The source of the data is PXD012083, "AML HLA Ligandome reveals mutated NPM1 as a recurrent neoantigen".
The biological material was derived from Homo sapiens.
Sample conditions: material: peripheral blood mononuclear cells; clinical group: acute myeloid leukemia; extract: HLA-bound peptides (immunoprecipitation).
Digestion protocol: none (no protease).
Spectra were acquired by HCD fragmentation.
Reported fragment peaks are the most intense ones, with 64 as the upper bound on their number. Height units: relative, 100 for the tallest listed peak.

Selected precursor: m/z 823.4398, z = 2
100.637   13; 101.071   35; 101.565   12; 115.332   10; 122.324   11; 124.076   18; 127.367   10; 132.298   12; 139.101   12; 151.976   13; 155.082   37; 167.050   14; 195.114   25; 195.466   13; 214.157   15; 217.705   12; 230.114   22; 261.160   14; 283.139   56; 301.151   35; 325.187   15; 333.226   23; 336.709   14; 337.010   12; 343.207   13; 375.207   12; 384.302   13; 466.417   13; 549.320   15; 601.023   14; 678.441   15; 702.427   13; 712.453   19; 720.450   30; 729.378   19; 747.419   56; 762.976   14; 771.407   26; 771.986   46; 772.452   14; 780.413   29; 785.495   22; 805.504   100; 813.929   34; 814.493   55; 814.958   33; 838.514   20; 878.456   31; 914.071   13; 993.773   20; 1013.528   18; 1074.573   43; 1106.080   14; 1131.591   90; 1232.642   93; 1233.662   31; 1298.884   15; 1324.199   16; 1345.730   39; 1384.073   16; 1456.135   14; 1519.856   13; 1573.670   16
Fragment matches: {"747.419": "y6", "878.456": "y7 +M", "1074.573": "y9 +PV", "1131.591": "y10 +G", "1232.642": "y11 +T", "1345.730": "y12 +L", "301.151": "b3 +ATQ", "155.082": "b2-18", "283.139": "b3-18", "1233.662": "b12-18", "101.071": "Q immonium"}
Peptide: ATQLTGPVMPVRNVY
Confidence: probable
Modifications: none
Molecular formula: C73H120N20O21S
Calculated mass: 1644.8658 Da
Intensity explained: 35%
Backbone bonds with an ion: 6 of 14
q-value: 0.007
Source protein: Large ribosomal subunit protein eL13 (RPL13, P26373)